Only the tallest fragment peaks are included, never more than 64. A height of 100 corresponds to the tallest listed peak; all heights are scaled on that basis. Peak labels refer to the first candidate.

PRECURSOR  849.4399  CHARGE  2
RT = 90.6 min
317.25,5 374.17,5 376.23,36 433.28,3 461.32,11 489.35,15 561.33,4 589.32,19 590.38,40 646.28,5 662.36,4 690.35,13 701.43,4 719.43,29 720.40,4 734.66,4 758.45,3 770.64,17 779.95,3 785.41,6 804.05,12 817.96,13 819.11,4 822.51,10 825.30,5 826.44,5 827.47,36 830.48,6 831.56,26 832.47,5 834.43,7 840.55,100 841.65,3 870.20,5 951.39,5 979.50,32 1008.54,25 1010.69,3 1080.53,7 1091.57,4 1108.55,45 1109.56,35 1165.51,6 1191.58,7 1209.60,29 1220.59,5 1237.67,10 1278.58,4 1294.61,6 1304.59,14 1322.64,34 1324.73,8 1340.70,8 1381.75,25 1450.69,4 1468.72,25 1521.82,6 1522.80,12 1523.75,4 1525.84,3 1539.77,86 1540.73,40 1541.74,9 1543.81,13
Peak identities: 376.23 [y1 +K(tmt)], 489.35 [y2 +L], 590.38 [y3 +T], 719.43 [y4 +E], 1008.54 [y6 +C(cam)E], 1109.56 [y7 +T], 1237.67 [y8 +Q], 1324.73 [y9 +S], 1381.75 [y10 +G], 317.25 [b1 +(tmt)-S], 374.17 [b2 +G], 461.32 [b3 +S], 589.32 [b4 +Q], 690.35 [b5 +T], 979.50 [b7 +C(cam)E], 1108.55 [b8 +E], 1209.60 [b9 +T], 1322.64 [b10 +L], 701.43 [y4-H2O], 830.48 [y5-H2O], 831.56 [y5-NH3], 1220.59 [y8-NH3], 1191.58 [b9-H2O], 1304.59 [b10-H2O], 433.28 [a3], 561.33 [a4], 662.36 [a5], 951.39 [a7], 1080.53 [a8], 1294.61 [a10], 840.55 [precursor-H2O^2], 720.40 [y4 13C]
Shortlist:
1. (tmt)-SGSQTC(cam)EETLK(tmt) (confidence 99%)
Mods: a TMT 6/10/11-plex tag on the N-terminus, carbamidomethylation on C6 and a TMT 6/10/11-plex tag on K11
Monoisotopic mass: 1696.8707 Da
Precursor error: -3.2 ppm
Matched intensity: 62%
Cleavages seen: 9 of 10
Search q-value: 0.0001
From protein: Mannose-binding protein A (Mbl1, P19999)
Species: Rattus norvegicus
Measured neutral mass: 1696.865 Da
Peptide ends: one end was not made by the enzyme
Stretches of unproven order: C6-E7

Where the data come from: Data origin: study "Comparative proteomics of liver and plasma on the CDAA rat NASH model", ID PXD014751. Species sampled: Rattus norvegicus. Sample details: strain: Han Wistar (RjHan:WI); time: 12 weeks on diet; diet: CDAA and CSAA animals mixed in one TMT plex. Enzyme used for proteolysis: trypsin. MS instrument: Orbitrap Fusion Lumos | fragmentation: CID. Fragments were measured at unit resolution, so match them within 0.5 m/z.